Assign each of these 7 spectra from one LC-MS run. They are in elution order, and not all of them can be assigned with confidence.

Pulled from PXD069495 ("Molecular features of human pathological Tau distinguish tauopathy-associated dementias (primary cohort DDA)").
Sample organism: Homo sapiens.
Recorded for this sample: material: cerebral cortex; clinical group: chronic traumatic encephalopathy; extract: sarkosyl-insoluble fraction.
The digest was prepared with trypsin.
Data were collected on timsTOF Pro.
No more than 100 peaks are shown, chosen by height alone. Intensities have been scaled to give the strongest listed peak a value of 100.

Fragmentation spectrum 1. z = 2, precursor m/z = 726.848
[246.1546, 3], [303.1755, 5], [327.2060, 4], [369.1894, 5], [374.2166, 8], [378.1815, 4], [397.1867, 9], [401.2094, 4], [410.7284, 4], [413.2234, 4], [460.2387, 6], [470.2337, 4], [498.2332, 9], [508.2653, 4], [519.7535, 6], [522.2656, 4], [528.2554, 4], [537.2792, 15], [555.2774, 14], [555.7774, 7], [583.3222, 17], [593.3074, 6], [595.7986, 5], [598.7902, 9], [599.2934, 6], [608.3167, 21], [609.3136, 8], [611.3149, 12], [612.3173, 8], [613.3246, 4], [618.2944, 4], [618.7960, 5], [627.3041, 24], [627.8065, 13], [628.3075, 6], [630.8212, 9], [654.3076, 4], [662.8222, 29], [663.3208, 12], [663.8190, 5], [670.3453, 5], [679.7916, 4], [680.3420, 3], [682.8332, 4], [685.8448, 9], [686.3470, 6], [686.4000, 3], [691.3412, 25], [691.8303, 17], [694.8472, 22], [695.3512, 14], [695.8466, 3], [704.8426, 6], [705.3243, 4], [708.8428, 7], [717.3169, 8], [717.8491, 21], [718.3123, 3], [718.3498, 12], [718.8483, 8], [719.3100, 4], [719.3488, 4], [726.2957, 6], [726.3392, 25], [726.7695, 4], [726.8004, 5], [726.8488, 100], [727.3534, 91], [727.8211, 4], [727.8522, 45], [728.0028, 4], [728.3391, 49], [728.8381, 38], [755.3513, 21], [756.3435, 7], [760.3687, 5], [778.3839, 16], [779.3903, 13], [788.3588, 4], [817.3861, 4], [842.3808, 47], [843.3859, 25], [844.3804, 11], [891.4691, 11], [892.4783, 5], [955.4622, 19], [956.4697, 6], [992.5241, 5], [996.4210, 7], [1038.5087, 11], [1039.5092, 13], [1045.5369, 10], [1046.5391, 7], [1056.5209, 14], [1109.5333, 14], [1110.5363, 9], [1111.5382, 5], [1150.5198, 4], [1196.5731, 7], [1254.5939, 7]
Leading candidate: AGAGSAT[Dehydrated]LSM[Oxidation]AYAGAR, 90%
PTMs: dehydration on T7 and oxidation on M10
Elemental formula: C60H97N19O21S
Neutral mass: 1451.681 Da
Order not shown by the fragments: A15-R16
Explained peaks:
- 726.85: precursor^2+
- 727.35: precursor^2+ 13C
- 842.38: y8
- 727.85: precursor^2+ 13C2
- 662.82: y14^2+
- 843.39: y8 13C
- 691.34: y15^2+
- 627.30: y13^2+
- 694.85: precursor-64^2+
- 717.85: precursor-18^2+
- 755.35: y7
- 608.32: y6
- 955.46: y9
- 583.32: a8
- 778.38: y8-64
- 537.28: y5
- 555.28: y11^2+
- 1109.53: y11
- 695.35: precursor-64^2+ 13C
- 1039.51: y10 13C
- 627.81: y13^2+ 13C
- 779.39: y8-64 13C
- 663.32: y14^2+ 13C
- 611.31: b8
- 718.35: precursor-18^2+ 13C
- 891.47: y9-64
- 1038.51: y10
- 1045.54: y11-64
- 498.23: b7
- 630.82: y14-64^2+
- 397.19: b6-18
- 598.79: y12^2+
- 1110.54: y11 13C
- 612.32: b8 13C
- 374.22: y4
- 718.85: precursor-18^2+ 13C2
- 555.78: y11^2+ 13C
- 1046.54: y11-64 13C
- 1196.57: y12
- 519.75: y10^2+
- 599.29: y12^2+ 13C
- 956.47: y9 13C
- 628.31: y13^2+ 13C2
- 593.31: b8-18
- 663.82: y14^2+ 13C2
- 892.48: y9-64 13C
- 618.80: y13-17^2+
- 1111.54: y11 13C2
- 303.18: y3
- 719.35: precursor-18^2+ 13C3
- 618.29: y13-18^2+
- 654.31: y14-17^2+
- 470.23: a7
- 613.32: b8 13C2
- 1150.52: b13
- 246.15: y2
- 680.34: b9-18
- 695.85: precursor-64^2+ 13C2

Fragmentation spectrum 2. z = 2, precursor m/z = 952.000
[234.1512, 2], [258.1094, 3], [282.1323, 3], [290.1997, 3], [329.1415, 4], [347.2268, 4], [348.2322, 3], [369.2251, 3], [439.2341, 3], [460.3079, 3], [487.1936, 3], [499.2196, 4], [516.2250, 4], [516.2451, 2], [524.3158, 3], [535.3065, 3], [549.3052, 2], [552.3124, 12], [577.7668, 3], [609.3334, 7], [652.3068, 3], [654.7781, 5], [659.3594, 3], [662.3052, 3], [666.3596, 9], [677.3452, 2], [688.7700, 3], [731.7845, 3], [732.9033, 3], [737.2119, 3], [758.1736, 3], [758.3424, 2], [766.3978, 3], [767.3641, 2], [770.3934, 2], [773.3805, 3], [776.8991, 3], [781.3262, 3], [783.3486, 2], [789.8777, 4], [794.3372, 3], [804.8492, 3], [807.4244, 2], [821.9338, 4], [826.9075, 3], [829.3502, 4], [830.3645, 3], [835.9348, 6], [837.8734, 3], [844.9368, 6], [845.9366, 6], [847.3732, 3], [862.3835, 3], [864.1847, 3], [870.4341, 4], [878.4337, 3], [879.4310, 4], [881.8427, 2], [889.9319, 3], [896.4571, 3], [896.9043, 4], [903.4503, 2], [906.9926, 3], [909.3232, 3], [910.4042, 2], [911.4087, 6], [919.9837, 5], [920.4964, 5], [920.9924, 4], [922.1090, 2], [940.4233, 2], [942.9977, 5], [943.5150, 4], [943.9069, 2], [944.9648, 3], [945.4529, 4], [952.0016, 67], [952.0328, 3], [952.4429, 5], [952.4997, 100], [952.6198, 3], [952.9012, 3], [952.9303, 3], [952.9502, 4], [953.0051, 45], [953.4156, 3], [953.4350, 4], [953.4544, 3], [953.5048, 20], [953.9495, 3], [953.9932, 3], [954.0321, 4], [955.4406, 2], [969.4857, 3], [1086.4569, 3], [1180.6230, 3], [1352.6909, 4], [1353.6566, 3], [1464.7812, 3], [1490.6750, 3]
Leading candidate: no peptide assigned
Neutral mass: 1901.985 Da

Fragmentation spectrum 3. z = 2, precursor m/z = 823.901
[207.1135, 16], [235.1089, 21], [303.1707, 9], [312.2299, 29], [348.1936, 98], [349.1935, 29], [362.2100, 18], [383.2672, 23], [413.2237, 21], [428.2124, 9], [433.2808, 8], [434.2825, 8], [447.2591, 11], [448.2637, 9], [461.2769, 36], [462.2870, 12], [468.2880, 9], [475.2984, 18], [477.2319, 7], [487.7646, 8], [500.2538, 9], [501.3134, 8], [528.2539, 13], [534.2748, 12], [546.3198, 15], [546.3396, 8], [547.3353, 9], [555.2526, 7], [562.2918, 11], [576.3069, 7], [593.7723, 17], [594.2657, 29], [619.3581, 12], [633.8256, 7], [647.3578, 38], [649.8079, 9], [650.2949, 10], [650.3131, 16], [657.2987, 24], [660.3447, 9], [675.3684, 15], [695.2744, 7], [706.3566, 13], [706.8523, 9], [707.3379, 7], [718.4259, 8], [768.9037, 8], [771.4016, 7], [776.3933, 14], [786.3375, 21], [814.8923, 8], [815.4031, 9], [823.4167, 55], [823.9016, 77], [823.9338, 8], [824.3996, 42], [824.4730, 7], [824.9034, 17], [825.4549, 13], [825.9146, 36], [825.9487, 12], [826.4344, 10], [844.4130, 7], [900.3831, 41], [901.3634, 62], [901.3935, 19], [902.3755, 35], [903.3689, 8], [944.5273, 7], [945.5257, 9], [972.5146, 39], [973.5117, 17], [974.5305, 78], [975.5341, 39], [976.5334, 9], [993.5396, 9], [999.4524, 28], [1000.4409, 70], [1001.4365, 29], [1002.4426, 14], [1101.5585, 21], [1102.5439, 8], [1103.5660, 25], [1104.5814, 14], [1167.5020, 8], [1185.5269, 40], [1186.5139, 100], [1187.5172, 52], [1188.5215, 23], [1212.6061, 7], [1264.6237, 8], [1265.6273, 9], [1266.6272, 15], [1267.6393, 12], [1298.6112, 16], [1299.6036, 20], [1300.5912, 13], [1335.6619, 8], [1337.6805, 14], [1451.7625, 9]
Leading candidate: SFLIWVNEEDHTR with an M+1 precursor, 75% or SFLIWVN[Deamidated]EEDHTR, 15%
A deamidated peptide is hard to tell from a heavier isotope of the unmodified one.
Neutral mass: 1645.787 Da (M+1 peak)
Explained peaks for the first candidate:
- 348.19: b3
- 900.38: y7
- 1185.53: y9
- 647.36: b5
- 461.28: b4
- 349.19: b3 13C
- 999.45: y8
- 657.30: y5
- 235.11: b2
- 413.22: y3
- 786.34: y6
- 1299.60: y10 13C
- 901.39: y7 13C
- 650.31: y10^2+ 13C
- 207.11: a2
- 1298.61: y10
- 528.25: y4
- 706.36: y11^2+
- 619.36: a5
- 706.85: y11^2+ 13C
- 649.81: y10^2+
- 433.28: a4
- 1167.50: y9-18
- 814.89: precursor-17^2+

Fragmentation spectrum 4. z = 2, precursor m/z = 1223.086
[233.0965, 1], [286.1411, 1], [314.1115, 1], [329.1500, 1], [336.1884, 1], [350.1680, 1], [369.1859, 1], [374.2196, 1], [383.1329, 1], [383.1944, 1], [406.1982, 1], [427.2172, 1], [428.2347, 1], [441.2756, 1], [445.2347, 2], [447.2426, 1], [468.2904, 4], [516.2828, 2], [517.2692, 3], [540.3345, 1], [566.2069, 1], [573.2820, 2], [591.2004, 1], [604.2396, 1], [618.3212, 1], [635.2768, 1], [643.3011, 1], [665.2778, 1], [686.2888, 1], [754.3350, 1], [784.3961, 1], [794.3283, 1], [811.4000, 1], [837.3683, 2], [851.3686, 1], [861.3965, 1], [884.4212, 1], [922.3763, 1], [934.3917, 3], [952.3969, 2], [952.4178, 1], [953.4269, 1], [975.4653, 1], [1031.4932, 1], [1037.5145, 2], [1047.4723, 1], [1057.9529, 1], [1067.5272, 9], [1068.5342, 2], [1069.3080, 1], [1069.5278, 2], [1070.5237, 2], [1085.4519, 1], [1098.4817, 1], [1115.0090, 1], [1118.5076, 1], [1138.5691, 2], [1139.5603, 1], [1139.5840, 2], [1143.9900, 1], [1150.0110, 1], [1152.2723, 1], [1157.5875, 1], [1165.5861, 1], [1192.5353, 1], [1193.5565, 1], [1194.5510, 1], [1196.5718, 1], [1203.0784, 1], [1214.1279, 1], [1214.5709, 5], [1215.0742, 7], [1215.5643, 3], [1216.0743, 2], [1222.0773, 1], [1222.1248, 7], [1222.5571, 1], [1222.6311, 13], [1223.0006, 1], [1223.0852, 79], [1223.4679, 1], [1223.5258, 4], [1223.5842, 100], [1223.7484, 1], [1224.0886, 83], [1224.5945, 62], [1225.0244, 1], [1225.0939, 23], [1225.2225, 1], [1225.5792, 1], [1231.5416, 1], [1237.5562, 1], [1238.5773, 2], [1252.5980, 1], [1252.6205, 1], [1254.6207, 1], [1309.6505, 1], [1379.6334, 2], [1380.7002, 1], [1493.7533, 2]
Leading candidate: YSVFYYEIQNAPEQAC[Propionamide]HLAK, 70%
Neutral mass: 2444.157 Da
Explained peaks:
- 1223.58: precursor^2+ 13C
- 1224.09: precursor^2+ 13C2
- 1223.09: precursor^2+
- 1224.59: precursor^2+ 13C3
- 1067.53: y9
- 1215.07: precursor-17^2+ 13C
- 1214.57: precursor-17^2+
- 468.29: y4
- 934.39: b7-18
- 1068.53: y9 13C
- 1493.75: y13
- 1138.57: y10
- 1193.56: b9
- 1194.55: b9 13C
- 884.42: y15-18^2+
- 952.42: b7
- 406.20: internal YEI
- 350.17: b3
- 1047.47: b8-18
- 233.10: b2-18
- 953.43: b7 13C
- 1150.01: b19^2+
- 1057.95: b17^2+
- 1252.62: y11

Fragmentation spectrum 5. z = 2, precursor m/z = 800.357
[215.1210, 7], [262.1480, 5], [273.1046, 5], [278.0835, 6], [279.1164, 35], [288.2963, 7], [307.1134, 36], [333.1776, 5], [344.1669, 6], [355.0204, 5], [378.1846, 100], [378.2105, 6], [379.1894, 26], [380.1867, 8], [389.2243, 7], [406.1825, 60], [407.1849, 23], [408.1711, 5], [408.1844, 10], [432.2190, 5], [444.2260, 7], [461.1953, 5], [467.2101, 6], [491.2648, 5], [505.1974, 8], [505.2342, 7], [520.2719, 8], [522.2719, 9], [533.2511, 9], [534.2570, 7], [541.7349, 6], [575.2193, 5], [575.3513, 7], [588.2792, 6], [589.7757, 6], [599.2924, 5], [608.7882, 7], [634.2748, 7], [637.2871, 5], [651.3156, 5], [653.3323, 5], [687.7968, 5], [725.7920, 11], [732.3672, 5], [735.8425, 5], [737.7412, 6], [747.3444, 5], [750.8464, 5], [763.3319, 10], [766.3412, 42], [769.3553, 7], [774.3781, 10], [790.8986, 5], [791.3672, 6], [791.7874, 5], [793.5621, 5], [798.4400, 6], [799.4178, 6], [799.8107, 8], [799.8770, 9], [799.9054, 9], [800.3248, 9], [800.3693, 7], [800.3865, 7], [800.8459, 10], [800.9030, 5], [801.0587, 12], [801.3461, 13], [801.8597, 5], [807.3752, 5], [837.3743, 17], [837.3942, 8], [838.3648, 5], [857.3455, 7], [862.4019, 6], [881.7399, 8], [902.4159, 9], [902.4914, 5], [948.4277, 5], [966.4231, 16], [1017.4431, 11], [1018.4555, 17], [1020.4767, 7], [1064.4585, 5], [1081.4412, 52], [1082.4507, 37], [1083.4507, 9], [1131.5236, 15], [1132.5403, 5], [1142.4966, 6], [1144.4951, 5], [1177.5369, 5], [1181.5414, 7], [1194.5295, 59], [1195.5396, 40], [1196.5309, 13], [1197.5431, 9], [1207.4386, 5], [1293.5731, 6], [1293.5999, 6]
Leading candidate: [Formyl]-MFVLDEADEM[Oxidation]LSR, 85%
PTMs: formylation on the N-terminus and oxidation on M10
Elemental formula: C67H106N16O25S2
Neutral mass: 1598.699 Da
Order not shown by the fragments: M1-F2, M10-L11, S12-R13
Explained peaks:
- 378.18: a3
- 406.18: b3
- 1194.53: y10
- 1081.44: y9
- 766.34: y6
- 1195.54: y10 13C
- 1082.45: y9 13C
- 307.11: b2
- 279.12: a2
- 379.19: a3 13C
- 407.18: b3 13C
- 837.37: y7
- 966.42: y8
- 1017.44: y9-64
- 408.18: b3 13C2
- 763.33: b6
- 1083.45: y9 13C2
- 522.27: y4
- 505.20: internal DEM[Oxidation]L
- 505.23: y4-17
- 634.27: y5-17
- 1293.60: y11
- 651.32: y5
- 262.15: y2
- 948.43: y8-18

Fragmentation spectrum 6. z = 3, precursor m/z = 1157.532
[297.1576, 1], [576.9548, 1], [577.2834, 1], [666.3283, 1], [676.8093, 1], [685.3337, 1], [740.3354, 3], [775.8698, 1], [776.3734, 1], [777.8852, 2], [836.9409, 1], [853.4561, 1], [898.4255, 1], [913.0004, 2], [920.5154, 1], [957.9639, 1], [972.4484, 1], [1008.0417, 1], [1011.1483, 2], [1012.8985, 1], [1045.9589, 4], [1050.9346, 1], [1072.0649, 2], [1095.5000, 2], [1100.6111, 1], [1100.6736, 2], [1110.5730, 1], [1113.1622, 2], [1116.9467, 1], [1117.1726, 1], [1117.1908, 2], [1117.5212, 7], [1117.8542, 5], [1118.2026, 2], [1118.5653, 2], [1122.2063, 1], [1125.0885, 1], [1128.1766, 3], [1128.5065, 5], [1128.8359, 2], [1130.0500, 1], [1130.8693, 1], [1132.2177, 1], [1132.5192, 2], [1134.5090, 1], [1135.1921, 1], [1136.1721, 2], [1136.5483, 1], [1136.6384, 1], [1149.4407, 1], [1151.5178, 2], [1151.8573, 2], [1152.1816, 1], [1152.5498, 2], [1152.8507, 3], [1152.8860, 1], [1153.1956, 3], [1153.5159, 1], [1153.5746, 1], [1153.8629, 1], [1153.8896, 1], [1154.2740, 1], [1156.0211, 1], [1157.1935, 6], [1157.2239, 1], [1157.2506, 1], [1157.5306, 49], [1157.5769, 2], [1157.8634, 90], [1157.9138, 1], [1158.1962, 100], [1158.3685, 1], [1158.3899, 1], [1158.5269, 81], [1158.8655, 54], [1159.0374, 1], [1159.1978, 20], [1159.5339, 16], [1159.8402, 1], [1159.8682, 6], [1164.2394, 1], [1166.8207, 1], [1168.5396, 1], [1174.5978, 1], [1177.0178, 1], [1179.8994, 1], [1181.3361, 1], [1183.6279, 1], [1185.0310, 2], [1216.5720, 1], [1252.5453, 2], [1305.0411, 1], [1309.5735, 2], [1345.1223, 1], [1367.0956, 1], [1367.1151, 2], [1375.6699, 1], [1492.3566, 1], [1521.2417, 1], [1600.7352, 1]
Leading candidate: none found
Neutral mass: 3469.574 Da

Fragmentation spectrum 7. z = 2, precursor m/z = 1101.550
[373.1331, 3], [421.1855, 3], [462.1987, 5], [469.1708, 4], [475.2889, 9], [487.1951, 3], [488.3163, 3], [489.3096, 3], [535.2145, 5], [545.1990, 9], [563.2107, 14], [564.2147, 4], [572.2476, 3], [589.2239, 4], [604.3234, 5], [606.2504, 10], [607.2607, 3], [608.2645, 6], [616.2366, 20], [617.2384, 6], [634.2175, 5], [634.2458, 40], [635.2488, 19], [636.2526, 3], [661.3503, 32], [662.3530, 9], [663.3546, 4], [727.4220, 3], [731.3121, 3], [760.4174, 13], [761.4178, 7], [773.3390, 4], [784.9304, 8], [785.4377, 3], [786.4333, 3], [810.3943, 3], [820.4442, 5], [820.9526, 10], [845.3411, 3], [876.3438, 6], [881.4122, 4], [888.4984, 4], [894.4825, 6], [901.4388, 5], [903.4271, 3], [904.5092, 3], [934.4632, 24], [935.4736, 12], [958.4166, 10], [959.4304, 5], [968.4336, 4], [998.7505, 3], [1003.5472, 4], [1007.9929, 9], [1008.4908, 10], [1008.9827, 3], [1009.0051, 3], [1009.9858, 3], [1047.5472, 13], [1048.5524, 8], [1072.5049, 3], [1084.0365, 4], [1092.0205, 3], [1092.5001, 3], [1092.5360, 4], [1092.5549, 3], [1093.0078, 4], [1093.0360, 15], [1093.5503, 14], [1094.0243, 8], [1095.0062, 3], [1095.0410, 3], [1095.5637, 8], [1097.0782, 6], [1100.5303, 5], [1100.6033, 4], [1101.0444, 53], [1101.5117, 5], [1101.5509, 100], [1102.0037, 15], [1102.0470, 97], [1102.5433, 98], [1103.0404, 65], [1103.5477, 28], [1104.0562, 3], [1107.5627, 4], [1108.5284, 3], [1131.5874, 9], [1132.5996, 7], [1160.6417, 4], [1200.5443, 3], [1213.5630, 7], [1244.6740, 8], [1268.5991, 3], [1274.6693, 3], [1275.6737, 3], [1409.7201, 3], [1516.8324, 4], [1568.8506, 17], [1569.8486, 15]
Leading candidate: GDEGGFAPNILENSEALELVK, 99%
PTMs: none
Elemental formula: C96H152N24O35
Neutral mass: 2201.085 Da
Peptide ends: one end was not made by the enzyme
Order not shown by the fragments: G1-F6, S14-L17, E18-K21
Explained peaks:
- 1101.55: precursor^2+
- 1102.54: precursor^2+ 13C2
- 1102.05: precursor^2+ 13C
- 1103.04: precursor^2+ 13C3
- 634.25: b7
- 616.24: b7-18
- 635.25: b7 13C
- 1568.85: y14
- 1093.04: precursor-17^2+
- 1569.85: y14 13C
- 563.21: b6
- 606.25: a7
- 958.42: b10
- 820.95: y15^2+ 13C
- 545.20: b6-18
- 1131.59: y10
- 784.93: y14^2+
- 1244.67: y11
- 1132.60: y10 13C
- 617.24: b7-18 13C
- 535.21: a6
- 820.44: y15^2+
- 888.50: y8
- 1092.54: precursor-18^2+
- 564.21: b6 13C
- 1200.54: b12
- 636.25: b7 13C2
- 845.34: b9
- 785.44: y14^2+ 13C
- 488.32: y4
- 731.31: b8